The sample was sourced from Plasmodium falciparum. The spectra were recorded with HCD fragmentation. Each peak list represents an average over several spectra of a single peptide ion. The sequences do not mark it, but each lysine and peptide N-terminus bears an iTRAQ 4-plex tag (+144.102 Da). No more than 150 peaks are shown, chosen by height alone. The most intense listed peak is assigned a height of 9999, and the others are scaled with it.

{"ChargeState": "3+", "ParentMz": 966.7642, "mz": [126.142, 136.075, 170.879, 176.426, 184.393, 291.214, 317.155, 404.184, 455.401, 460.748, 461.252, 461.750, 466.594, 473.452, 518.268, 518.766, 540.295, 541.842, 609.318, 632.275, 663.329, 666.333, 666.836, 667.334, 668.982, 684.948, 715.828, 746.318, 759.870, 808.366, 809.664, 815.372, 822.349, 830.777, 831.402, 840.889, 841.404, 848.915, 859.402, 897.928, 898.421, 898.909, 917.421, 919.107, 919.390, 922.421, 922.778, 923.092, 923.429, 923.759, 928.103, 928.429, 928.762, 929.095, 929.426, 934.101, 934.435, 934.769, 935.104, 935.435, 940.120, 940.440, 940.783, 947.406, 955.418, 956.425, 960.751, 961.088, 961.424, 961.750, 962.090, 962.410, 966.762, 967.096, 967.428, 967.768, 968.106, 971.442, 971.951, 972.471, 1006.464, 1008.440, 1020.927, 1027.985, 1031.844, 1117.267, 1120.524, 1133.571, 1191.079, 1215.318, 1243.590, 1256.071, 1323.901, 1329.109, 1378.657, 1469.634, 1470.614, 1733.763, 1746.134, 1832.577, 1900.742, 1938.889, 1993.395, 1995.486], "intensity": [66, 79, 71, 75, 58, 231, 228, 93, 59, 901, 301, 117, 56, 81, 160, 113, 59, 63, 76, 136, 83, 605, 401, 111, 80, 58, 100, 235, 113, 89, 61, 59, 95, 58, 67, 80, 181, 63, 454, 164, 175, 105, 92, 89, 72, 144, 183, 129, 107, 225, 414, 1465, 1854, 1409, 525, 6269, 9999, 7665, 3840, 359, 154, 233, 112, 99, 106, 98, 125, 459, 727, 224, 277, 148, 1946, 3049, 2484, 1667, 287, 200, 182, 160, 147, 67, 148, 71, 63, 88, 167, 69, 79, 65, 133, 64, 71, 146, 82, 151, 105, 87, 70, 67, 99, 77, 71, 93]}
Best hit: GDSNNNLFNYADNLS(+79.97)DTRENEK (prob. 0.95)
Mods: phosphorylation on S15
Calculated monoisotopic mass: 2897.2709 Da
Matched intensity: 80%
Annotation: {"136.075": "imm Y", "291.214": "y1", "317.155": "b2", "404.184": "b3", "460.748": "y6(2+)", "461.252": "y6(2+) isotope", "461.750": "y6(2+) 2nd isotope", "518.268": "y7(2+)", "518.766": "y7(2+) isotope", "609.318": "y9-H3PO4(2+)", "632.275": "b5", "663.329": "y4", "666.333": "y10-H3PO4(2+)", "666.836": "y10-H3PO4(2+) isotope", "667.334": "y10-H3PO4(2+) 2nd isotope", "746.318": "b6", "808.366": "y12(2+)", "831.402": "a7", "840.889": "y13-H3PO4(2+)", "841.404": "b7-H2O", "859.402": "b7", "897.928": "y14-H3PO4(2+)", "898.421": "y14-H3PO4(2+) isotope", "898.909": "y14-H3PO4(2+) 2nd isotope", "934.101": "precursor-H3PO4(3+)", "934.435": "precursor-H3PO4(3+) isotope", "934.769": "precursor-H3PO4(3+) 2nd isotope", "935.104": "precursor-H3PO4(3+) 3rd isotope", "960.751": "precursor-H2O(3+)", "961.088": "precursor-NH3(3+)", "961.424": "precursor-NH3(3+) isotope", "961.750": "precursor-NH3(3+) 2nd isotope", "962.090": "precursor-NH3(3+) 3rd isotope", "966.762": "precursor(3+)", "967.096": "precursor(3+) isotope", "967.428": "precursor(3+) 2nd isotope", "967.768": "precursor(3+) 3rd isotope", "971.442": "y15-H3PO4(2+)", "971.951": "y15-H3PO4(2+) isotope", "1006.464": "b8", "1027.985": "y16-H3PO4(2+)", "1120.524": "b9", "1469.634": "b12", "1470.614": "b12 isotope"}